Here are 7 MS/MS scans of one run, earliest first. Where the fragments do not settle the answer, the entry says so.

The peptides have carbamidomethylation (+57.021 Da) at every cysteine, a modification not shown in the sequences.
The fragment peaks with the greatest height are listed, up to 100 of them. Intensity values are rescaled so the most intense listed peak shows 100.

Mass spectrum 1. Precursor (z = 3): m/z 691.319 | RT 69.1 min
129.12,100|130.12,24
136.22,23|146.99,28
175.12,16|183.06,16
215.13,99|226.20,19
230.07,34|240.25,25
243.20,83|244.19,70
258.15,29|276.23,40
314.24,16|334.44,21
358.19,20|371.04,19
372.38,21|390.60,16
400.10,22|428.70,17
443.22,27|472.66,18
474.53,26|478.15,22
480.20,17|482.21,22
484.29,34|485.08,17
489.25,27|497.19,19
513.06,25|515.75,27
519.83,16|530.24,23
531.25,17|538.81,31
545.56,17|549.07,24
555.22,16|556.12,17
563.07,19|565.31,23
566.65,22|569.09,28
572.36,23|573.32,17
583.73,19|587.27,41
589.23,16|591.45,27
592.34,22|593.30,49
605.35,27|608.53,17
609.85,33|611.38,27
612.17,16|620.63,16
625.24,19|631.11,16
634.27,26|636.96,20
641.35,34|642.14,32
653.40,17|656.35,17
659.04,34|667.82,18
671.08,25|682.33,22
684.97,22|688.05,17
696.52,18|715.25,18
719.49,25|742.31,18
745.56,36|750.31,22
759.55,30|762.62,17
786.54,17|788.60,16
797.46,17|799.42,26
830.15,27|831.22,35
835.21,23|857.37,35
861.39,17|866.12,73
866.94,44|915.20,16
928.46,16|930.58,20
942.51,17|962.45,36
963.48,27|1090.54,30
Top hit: LEAGLS(ph)DSKQTEQDNVEK at M+1
Confidence: 0.90
Other contenders: LEAGLSDS(ph)KQTEQDNVEK at M+1, 0.10
Interpreted peaks for the first candidate: 129.12 (y1-H2O), 215.13 (a2), 243.20 (b2), 258.15 (y2-H2O), 276.23 (y2), 314.24 (b3), 358.19 (y3-NH3), 484.29 (b5), 489.25 (y4), 555.22 (b10++), 609.85 (y10++), 653.40 (y11++ or y17+++), 745.56 (y13-H3PO4++), 861.39 (y7), 866.12 (y16-H3PO4++), 915.20 (y16++), 962.45 (y8), 963.48 (y8 isotope), 1090.54 (y9)

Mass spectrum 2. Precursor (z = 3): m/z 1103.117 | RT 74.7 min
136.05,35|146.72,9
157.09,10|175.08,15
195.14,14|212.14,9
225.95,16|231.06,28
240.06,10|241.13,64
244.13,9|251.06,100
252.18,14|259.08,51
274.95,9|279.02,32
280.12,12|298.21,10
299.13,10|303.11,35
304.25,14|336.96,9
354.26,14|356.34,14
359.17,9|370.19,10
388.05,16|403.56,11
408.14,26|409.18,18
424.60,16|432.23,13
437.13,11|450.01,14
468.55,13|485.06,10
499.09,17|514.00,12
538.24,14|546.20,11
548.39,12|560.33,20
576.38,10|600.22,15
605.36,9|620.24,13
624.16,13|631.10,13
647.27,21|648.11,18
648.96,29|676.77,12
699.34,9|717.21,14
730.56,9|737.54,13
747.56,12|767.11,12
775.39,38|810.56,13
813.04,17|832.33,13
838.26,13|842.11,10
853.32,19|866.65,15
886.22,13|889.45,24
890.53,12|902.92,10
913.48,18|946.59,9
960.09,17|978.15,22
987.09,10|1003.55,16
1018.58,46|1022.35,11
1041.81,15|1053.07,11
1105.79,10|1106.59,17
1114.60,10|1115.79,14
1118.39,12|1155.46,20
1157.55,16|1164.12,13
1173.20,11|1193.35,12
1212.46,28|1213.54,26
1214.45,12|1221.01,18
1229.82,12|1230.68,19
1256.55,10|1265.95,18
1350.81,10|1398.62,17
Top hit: DYEEELAN(deam)DQEEEEGQGEGHENQSQEQR
Confidence: 0.30
Other contenders: DYEEELANDQEEEEGQ(deam)GEGHENQSQEQR, 0.25; DYEEELANDQ(deam)EEEEGQGEGHENQSQEQR, 0.25; DYEEELANDQEEEEGQGEGHENQSQEQR at M+1, 0.10
Interpreted peaks for the first candidate: 136.05 (imm(Y)), 157.09 (y1-H2O), 175.08 (y1), 251.06 (a2), 279.02 (b2), 303.11 (y2), 408.14 (b3), 432.23 (y3), 560.33 (y4), 647.27 (y5), 775.39 (y6), 832.33 (b7-H2O), 889.45 (y7), 890.53 (y7 isotope), 1018.58 (y8), 1114.60 (y19++), 1155.46 (y9), 1212.46 (y10), 1213.54 (y10 isotope), 1398.62 (y12)

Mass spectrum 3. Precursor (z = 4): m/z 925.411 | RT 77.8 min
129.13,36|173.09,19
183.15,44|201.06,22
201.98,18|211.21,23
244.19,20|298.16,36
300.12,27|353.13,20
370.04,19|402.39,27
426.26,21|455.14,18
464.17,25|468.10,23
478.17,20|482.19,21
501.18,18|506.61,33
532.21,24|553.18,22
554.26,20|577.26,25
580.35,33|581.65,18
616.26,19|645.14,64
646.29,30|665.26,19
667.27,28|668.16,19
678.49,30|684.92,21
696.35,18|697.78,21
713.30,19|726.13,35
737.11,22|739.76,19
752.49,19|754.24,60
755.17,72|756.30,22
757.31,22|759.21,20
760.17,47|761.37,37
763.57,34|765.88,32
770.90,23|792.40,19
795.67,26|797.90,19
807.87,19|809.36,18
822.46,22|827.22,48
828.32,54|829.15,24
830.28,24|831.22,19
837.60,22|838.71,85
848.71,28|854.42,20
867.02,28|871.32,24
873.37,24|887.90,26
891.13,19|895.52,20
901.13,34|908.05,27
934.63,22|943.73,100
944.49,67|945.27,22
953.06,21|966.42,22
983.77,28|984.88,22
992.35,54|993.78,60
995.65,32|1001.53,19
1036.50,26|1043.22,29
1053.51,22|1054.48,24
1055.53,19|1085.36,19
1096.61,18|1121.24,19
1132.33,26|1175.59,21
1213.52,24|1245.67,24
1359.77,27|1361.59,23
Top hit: AEGSHANSPDSSNSNGTTPISTKDS(ph)SSQLDNELNR at M+1
Confidence: 0.35
Other contenders: AEGSHANSPDSSNSNGTTPIS(ph)TKDSSSQLDNELNR at M+1, 0.25; AEGSHANSPDSSNSNGTTPIST(ph)KDSSSQLDNELNR at M+1, 0.20; AEGSHANSPDSSNSN(deam)GTTPISTKDS(ph)SSQLDNELNR, 0.05; other, 0.15
Interpreted peaks for the first candidate: 173.09 (a2 or b4++), 201.06 (b2), 426.26 (b9++), 482.19 (b5), 553.18 (b6), 645.14 (y5), 646.29 (y5 isotope), 667.27 (b7), 737.11 (b8-NH3), 754.24 (b8), 760.17 (y6), 873.37 (y7), 901.13 (prec-H3PO4++++), 966.42 (b10), 992.35 (y17++), 1001.53 (y8), 1175.59 (y10)

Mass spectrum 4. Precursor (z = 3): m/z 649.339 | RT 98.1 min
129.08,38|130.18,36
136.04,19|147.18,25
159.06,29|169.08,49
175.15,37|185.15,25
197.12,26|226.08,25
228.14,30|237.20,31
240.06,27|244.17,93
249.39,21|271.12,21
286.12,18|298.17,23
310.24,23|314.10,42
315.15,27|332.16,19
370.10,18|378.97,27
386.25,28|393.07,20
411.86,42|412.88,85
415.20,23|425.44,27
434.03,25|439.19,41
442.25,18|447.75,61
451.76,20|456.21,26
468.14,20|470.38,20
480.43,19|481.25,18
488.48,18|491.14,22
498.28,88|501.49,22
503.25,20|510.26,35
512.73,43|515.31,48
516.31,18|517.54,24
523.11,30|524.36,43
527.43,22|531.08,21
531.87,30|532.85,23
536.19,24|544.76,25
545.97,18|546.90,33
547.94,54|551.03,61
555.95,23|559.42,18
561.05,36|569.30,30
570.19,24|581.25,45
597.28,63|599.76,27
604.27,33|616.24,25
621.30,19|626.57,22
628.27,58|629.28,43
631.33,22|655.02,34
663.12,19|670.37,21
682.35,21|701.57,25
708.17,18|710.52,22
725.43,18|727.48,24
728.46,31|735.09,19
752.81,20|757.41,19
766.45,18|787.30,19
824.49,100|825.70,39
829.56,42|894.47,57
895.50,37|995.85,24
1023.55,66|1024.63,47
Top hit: NRVQVLS(ph)DEPVIEAAPK at M+1
Confidence: 0.99
Other contenders: none in contention
Interpreted peaks: 129.08 (y1-H2O), 136.04 (b2++), 147.18 (y1), 244.17 (y2), 271.12 (b2), 298.17 (y3-NH3), 386.25 (y4), 412.88 (y8++), 439.19 (b7++), 447.75 (b8-H3PO4++), 498.28 (b4), 515.31 (y5), 516.31 (y5 isotope), 561.05 (b10-H3PO4++ or b9++), 597.28 (b5), 628.27 (y6), 710.52 (b6), 727.48 (y7), 824.49 (y8), 894.47 (b8-H3PO4), 895.50 (b8-H3PO4 isotope), 1023.55 (b9-H3PO4), 1024.63 (b9-H3PO4 isotope)

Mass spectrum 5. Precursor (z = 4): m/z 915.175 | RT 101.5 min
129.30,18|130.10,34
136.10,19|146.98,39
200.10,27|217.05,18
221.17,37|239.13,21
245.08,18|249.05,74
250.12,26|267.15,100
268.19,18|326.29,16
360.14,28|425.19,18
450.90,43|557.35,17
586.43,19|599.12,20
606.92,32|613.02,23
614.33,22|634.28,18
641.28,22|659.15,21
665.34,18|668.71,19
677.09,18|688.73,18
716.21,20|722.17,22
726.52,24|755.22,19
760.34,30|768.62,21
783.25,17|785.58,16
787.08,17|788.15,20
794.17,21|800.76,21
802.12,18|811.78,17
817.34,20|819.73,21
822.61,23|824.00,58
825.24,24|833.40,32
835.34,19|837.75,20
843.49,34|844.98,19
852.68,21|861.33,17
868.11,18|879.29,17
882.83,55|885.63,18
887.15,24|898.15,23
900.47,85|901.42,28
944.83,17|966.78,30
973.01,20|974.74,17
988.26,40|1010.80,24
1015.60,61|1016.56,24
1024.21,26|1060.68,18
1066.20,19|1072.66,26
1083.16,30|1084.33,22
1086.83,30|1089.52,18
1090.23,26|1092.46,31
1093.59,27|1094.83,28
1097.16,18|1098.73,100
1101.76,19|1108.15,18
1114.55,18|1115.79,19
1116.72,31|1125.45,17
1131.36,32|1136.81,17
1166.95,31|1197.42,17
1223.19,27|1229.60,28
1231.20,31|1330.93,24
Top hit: EHPFDCNGPTQIY(ph)RSESTEVDVDGNAIREIK at M+1
Confidence: 0.35
Other contenders: EHPFDCNGPTQIYRSEST(ph)EVDVDGNAIREIK at M+1, 0.15; EHPFDCNGPTQIYRSES(ph)TEVDVDGNAIREIK at M+1, 0.15; EHPFDCNGPT(ph)QIYRSESTEVDVDGNAIREIK at M+1, 0.10; other, 0.25
Interpreted peaks for the first candidate: 146.98 (y1), 239.13 (a2), 249.05 (b2-H2O), 267.15 (b2), 450.90 (b7++ or y8++), 843.49 (y7), 900.47 (y8), 901.42 (y8 isotope), 1015.60 (y9), 1016.56 (y9 isotope), 1098.73 (y28+++), 1114.55 (y10), 1131.36 (y19++), 1229.60 (y11)

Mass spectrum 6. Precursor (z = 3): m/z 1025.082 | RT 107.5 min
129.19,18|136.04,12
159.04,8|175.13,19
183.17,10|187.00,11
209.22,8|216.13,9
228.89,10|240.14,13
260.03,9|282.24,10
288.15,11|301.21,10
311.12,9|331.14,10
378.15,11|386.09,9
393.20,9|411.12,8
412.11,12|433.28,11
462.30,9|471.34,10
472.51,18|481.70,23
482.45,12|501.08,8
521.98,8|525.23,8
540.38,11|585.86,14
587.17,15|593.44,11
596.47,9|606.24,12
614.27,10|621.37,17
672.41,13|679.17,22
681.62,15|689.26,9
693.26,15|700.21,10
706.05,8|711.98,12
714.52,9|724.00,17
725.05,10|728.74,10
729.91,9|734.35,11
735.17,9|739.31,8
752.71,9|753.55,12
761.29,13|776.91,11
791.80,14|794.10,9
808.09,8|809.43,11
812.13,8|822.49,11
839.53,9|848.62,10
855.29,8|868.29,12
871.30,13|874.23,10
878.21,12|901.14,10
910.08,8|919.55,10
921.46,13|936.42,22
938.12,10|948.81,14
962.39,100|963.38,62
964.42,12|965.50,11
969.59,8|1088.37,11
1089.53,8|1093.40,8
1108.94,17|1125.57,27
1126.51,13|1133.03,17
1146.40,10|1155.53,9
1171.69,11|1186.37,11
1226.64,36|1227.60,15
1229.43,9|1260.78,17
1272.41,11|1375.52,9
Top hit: MS(ph)DEEHTFETADAGSSATYPMQCSALR at M+1
Confidence: 0.85
Other contenders: MSDEEHT(ph)FETADAGSSATYPMQCSALR at M+1, 0.05
Interpreted peaks for the first candidate: 136.04 (imm(Y)), 175.13 (y1), 386.09 (a3), 606.24 (y5), 724.00 (b13-H3PO4++), 734.35 (y6), 839.53 (b16-H3PO4++), 962.39 (y8), 963.38 (y8 isotope), 1125.57 (y9), 1126.51 (y9 isotope), 1186.37 (b9), 1226.64 (y10), 1227.60 (y10 isotope), 1375.52 (b12-H3PO4)

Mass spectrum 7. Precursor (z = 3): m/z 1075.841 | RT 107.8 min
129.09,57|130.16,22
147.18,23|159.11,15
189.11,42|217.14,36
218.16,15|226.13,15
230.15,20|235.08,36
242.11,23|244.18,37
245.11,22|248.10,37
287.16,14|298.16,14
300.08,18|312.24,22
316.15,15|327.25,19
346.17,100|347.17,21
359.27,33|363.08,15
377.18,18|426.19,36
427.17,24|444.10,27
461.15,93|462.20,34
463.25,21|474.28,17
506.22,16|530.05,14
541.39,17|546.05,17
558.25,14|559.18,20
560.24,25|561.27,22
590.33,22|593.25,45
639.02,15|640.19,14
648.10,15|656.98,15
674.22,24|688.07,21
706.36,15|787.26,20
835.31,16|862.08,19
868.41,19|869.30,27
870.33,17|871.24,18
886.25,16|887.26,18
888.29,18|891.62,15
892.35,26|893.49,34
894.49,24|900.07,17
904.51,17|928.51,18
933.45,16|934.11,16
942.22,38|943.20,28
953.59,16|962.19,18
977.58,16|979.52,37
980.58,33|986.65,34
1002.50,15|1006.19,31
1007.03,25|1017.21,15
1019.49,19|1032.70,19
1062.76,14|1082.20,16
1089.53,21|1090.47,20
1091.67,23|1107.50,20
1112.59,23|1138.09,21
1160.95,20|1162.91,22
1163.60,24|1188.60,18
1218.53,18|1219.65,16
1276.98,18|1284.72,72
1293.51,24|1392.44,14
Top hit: S(ph)FEDVNETVIKPHVQQWQSGELSEETK at M+1
Confidence: 0.95
Other contenders: none in contention
Interpreted peaks: 129.09 (y1-H2O), 147.18 (y1), 159.11 (imm(W)), 189.11 (y3++), 217.14 (b2-H3PO4), 230.15 (y2-H2O), 248.10 (y2), 346.17 (b3-H3PO4), 377.18 (y3), 444.10 (b3), 461.15 (b4-H3PO4), 462.20 (b4-H3PO4 isotope), 506.22 (y4), 559.18 (b4), 560.24 (b5-H3PO4), 593.25 (y5), 674.22 (b6-H3PO4), 706.36 (y6), 835.31 (y7), 892.35 (y8), 893.49 (y15++), 942.22 (y16++), 979.52 (y9), 1006.19 (y17++), 1062.76 (y18++), 1089.53 (y10-H2O), 1107.50 (y10), 1162.91 (y20++), 1293.51 (y11)

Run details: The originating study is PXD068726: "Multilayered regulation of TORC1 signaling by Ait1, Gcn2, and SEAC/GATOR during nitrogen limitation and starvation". The origin of the sample is Saccharomyces cerevisiae. The protein sample was treated with trypsin for digestion. Measured on Orbitrap Fusion Lumos. Low-resolution MS/MS; allow 0.5 m/z on fragment masses.